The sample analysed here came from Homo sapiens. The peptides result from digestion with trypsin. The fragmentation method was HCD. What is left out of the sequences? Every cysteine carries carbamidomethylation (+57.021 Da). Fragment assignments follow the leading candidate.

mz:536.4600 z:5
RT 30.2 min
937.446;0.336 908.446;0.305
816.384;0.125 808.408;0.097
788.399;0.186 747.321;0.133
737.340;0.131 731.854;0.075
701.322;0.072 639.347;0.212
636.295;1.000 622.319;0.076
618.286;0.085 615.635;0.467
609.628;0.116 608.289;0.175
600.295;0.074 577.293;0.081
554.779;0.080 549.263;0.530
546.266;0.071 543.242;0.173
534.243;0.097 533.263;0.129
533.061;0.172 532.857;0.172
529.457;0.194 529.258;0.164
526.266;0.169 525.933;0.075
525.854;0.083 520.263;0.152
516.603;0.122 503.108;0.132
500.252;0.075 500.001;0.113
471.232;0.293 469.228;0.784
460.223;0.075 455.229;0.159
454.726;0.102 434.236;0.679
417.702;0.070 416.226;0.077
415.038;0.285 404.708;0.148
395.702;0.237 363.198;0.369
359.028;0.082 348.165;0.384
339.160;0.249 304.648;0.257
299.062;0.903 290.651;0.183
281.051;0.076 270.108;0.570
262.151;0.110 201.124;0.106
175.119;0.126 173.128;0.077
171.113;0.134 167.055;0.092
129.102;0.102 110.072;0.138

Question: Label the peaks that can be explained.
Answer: y1 +R = 175.119; y2 +S = 262.151; y3 +T = 363.198; y4 +A = 434.236; y5 +N(+0.98) = 549.263; y6 +S = 636.295; y7 +T = 737.340; y8++ +P = 417.702; b5 = 471.232; b6 +H = 608.289; b6++ = 304.648; b7++ +S = 348.165; b8 +L = 808.408; b8++ = 404.708; b9 +E = 937.446; b9++ = 469.228; b11++ +PG = 546.266; b14++ +KEN = 731.854; b15++ +L = 788.399; b15+++ = 525.933; b17+++ +PG = 577.293; b18+++ +D = 615.635; y4-H2O = 416.226; y6-H2O = 618.286; y8-H2O = 816.384; y11-H2O++ = 543.242; b7-H2O++ = 339.160; b8-H2O++ = 395.702; b9-H2O++ = 460.223; parent-H2O^5 = 532.857; parent-NH3^5 = 533.061; internal SL-CO = 173.128; internal SL = 201.124; internal PGD = 270.108; internal PGKENL = 639.347; imm(H) = 110.072; parent-NH3^5 iso1 = 533.263

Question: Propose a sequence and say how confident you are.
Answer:
1) DRGAAHSLEPGKENLPGDPTSN(+0.98)ATSR, confident

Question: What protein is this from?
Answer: Ephrin-B3 (EFNB3, Q15768), residues 189 to 214.

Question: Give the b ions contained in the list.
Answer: b5, b6, b7, b8, b9, b11, b14, b15, b17 and b18.

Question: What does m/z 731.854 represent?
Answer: The peak at m/z 731.854 belongs to b14++, i.e. the first 14 residues (DRGAAHSLEPGKEN), charge 2+.